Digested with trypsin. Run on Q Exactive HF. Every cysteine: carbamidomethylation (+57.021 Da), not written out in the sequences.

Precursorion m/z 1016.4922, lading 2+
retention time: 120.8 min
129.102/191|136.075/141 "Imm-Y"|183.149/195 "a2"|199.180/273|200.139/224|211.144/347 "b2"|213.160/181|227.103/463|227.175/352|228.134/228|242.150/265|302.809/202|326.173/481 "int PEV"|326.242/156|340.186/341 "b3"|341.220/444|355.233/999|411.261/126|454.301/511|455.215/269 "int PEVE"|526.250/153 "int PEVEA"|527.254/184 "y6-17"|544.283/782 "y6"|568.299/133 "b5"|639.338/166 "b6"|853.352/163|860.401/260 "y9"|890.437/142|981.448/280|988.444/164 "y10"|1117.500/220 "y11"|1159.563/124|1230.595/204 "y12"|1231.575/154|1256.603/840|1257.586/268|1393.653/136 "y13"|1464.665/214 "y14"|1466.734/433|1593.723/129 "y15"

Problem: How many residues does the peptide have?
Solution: A total of 19 residues.

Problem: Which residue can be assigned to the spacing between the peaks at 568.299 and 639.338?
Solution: Gap 71.039: alanine (A), residue mass 71.037.

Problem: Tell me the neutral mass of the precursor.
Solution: 2030.970 Da [(m/z − 1.00728) × 2].

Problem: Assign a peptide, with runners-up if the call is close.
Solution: LPEVEAYIEQGCVPGGTGR
Confidence: 99%
Likely interfering peptide: ILQVLPLPPGDDEELKEK/2 at m/z 1017.06, with b2 227.175 | b3 355.233 | b4 454.301 | y11 1256.603 | y13 1466.734